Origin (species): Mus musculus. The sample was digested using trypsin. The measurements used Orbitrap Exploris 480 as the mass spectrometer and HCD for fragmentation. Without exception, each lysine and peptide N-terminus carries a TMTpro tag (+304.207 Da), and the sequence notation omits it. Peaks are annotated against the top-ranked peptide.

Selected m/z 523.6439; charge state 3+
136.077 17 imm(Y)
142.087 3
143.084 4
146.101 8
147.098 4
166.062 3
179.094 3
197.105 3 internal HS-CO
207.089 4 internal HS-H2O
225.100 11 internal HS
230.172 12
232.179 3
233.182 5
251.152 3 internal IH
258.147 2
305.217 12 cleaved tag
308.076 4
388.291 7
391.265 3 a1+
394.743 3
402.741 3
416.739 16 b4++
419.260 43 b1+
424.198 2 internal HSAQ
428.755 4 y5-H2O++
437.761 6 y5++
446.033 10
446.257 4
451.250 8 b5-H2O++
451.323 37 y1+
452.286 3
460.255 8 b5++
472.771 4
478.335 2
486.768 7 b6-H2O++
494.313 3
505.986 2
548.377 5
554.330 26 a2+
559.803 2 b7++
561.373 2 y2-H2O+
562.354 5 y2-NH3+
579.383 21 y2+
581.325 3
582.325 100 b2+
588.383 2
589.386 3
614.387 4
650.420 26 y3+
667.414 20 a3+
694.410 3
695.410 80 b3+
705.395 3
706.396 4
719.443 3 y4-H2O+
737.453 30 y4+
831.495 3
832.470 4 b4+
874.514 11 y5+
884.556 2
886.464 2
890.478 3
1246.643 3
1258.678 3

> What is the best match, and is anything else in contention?
NYIHSAQK
Probability correct: 0.99
Could also be: none close

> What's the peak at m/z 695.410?
m/z 695.410 is labelled b3+, which refers to the first 3 residues (NYI), charge 1+.